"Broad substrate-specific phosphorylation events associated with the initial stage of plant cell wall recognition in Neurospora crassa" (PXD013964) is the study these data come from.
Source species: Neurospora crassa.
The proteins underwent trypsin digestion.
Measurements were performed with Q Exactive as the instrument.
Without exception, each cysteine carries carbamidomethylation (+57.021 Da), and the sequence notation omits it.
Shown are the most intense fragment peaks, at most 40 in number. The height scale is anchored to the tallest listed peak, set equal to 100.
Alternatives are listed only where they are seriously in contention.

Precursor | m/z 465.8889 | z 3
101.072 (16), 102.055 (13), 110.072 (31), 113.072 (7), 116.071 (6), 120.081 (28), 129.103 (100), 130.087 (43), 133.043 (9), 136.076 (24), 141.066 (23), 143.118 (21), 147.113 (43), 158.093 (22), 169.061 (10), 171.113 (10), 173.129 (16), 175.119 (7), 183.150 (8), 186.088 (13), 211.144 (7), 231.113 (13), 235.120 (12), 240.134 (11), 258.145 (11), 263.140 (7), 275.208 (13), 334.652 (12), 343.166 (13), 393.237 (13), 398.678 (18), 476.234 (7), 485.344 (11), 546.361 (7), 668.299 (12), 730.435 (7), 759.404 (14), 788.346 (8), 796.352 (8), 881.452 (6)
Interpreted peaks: imm(E) = 102.055; imm(F) = 120.081; y1-H2O = 129.103; y1-NH3 = 130.087; y1 = 147.113; a2 = 158.093; b2-NH3 = 169.061; b2 = 186.088; y2-H2O = 258.145; y7++ = 476.234
Best hit: NASTAERNEFEK (highly likely)
Chemical formula: C57H90N18O23 | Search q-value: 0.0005 | Organism: Neurospora crassa | Order not fixed by the main ion series: N1-A2, S3-A5, E6-E11